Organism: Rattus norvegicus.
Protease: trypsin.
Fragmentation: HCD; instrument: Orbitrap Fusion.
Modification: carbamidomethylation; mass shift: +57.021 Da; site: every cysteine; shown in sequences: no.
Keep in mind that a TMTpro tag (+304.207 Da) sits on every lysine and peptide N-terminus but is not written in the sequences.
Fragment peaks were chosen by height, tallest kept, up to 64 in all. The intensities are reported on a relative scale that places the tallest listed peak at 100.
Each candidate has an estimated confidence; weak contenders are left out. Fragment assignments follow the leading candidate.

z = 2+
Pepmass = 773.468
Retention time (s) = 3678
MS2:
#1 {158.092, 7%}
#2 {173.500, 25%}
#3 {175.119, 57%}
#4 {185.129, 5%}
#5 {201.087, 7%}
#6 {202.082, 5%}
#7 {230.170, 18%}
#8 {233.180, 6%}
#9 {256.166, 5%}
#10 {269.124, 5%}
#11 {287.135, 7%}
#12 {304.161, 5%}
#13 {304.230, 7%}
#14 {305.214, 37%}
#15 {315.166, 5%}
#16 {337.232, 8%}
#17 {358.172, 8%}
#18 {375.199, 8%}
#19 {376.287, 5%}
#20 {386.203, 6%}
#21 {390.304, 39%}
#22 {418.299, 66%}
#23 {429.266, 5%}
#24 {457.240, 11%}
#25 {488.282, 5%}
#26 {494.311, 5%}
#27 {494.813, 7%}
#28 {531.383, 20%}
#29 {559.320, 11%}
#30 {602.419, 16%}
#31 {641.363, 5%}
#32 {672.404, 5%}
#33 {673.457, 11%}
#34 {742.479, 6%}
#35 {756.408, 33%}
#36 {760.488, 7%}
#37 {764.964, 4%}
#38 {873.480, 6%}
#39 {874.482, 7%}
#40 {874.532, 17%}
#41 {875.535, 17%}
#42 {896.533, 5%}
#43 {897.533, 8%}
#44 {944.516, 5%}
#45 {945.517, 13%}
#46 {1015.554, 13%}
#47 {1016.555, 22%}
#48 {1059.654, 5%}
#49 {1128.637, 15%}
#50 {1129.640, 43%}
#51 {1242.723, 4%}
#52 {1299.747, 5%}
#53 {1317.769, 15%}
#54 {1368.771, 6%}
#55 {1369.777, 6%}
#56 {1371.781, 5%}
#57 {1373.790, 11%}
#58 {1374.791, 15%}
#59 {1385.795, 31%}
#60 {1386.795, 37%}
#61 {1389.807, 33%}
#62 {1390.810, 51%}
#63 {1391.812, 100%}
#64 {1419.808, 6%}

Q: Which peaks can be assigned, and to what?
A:
- y1+, 175.12
- y2+, 304.16
- y3+, 375.20
- y4+, 488.28
- y5+, 559.32
- y6+, 672.40
- y8+, 873.48
- y9+, 944.52
- y10+, 1015.55
- y11+, 1128.64
- b1+, 418.30
- b2+, 531.38
- b3+, 602.42
- b4+, 673.46
- b5+, 760.49
- b6+, 874.53
- y1-NH3+, 158.09
- y2-NH3+, 287.14
- y3-NH3+, 358.17
- b5-H2O+, 742.48
- a1+, 390.30
- int(IAA), 256.17
- int(SNI), 315.17
- int(ASNI), 386.20
- whole tag, 305.21
- b6+ M+1, 875.54

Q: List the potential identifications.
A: IIAASNIALAER (confidence 0.99)

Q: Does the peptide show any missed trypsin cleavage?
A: Count: 0.

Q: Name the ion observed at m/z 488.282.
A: For m/z 488.282, the assignment is y4+: the last 4 residues (LAER), charge 1+.

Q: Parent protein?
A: Inositol monophosphatase 1 (Impa1, P97697), residues 250 to 261.

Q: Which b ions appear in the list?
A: b1, b2, b3, b4, b5 and b6.